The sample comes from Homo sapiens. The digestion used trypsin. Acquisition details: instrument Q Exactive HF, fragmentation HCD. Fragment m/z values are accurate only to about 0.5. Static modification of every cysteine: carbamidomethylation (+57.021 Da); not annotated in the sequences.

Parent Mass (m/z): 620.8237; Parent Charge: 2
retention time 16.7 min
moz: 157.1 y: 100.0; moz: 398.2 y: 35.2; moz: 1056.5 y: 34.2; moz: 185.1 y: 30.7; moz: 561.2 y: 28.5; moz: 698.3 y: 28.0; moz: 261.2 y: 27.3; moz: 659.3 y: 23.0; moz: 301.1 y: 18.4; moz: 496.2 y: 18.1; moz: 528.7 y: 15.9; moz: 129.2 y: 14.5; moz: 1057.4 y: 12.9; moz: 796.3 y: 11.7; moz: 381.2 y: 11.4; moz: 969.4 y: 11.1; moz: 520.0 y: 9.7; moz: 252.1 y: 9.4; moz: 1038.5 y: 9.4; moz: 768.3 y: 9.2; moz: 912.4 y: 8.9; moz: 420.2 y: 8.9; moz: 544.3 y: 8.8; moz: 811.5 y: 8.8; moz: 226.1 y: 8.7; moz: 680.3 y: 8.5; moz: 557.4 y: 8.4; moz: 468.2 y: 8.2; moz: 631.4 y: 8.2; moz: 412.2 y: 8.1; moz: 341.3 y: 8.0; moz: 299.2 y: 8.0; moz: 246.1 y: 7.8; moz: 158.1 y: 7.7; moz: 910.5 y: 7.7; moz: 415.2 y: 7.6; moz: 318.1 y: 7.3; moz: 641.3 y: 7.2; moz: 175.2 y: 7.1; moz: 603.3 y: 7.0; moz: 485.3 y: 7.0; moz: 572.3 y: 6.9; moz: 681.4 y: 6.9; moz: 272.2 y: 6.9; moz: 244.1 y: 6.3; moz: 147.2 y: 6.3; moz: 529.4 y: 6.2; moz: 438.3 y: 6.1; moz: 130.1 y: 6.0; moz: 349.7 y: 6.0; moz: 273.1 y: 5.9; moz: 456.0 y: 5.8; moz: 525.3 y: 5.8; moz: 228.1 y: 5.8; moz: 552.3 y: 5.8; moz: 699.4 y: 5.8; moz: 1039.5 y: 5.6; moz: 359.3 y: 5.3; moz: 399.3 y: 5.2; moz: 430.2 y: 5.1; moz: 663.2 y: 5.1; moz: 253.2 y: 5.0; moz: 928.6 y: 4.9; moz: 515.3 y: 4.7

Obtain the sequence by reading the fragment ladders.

Precursor at m/z 620.8237 and 2+, hence neutral mass 1239.633 Da.

y ladder as read from the C-terminus, with water plus a proton (19.018) as the base:
y1 147.2: +128.2 = K/Q
y2 261.2: +114.0 = N
y3 398.2: +137.0 = H
y4 561.2: +163.0 = Y
y5 698.3: +137.1 = H
y6 811.5: +113.2 = L/I
y7 912.4: +100.9 = T
y8 969.4: +57.0 = G
y9 1056.5: +87.1 = S
Gap from the last y ion to MH+: 184.1 = a gap, perhaps A + L/I, or P + S

Reading the b ions from the N-terminus, with a proton (1.007) as the start:
b2 185.1: +184.1 = a gap, perhaps A + L/I, or P + S
b3 272.2: +87.1 = S
b5 430.2: +158.0 = a gap, perhaps A + S, or G + T
b7 680.3: +250.1 = a gap, perhaps H + L/I, or S + Y

So far the sequence reads [184.1 Da]SGTLHYHN(K/Q), with masses in place of the unread parts. Leu and Ile weigh the same, so both are written L.

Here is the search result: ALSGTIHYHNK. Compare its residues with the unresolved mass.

184.1: AL, 184.121 by calculation
Its calculated mass is 1239.636 Da, and the precursor gives 1239.633.

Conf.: 0.99
What each peak is: y1 = 147.2, y2 = 261.2, y3 = 398.2, y4 = 561.2, y5 = 698.3, y5(2+) = 349.7, y6 = 811.5, y7 = 912.4, y8 = 969.4, y8(2+) = 485.3, y9 = 1056.5, y9(2+) = 528.7, b2 = 185.1, b3 = 272.2, b5 = 430.2, b7 = 680.3, y3-NH3 = 381.2, y4-NH3 = 544.3, y9-H2O = 1038.5, b5-H2O = 412.2, b6-H2O = 525.3, a2 = 157.1, a4 = 301.1, a6 = 515.3, y3 13C = 399.3, y5 13C = 699.4, y9 13C = 1057.4